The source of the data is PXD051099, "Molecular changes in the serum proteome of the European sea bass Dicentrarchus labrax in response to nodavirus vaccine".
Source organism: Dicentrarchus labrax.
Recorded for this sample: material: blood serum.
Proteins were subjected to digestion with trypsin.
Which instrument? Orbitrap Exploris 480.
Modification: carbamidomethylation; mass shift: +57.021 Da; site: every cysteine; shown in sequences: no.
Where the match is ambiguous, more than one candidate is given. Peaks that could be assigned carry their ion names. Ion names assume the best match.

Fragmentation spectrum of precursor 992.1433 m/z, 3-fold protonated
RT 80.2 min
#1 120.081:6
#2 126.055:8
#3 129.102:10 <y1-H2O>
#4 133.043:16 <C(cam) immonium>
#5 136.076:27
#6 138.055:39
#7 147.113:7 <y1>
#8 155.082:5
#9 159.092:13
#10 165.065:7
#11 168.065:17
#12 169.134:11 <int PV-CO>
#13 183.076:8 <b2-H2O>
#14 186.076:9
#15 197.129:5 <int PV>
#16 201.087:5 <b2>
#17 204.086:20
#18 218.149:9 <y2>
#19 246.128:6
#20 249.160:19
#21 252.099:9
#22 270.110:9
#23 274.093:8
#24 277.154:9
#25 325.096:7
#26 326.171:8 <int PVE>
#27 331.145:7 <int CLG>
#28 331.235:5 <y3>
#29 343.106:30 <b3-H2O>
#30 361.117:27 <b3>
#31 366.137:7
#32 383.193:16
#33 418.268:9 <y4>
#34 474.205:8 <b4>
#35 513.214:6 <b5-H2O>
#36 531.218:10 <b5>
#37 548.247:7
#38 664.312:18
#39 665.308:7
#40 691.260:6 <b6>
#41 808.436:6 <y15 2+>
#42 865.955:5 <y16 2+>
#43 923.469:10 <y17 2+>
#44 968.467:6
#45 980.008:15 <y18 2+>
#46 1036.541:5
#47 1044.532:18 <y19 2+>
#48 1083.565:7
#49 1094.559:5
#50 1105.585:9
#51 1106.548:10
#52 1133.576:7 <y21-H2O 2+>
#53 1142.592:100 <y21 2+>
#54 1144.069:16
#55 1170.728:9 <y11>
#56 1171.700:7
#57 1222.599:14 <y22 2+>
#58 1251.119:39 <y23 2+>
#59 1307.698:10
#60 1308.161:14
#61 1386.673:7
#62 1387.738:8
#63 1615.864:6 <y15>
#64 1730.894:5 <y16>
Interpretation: [Acetyl]-ASCLGCPVEIDDNSEDLRSPLSVSIAK (75%)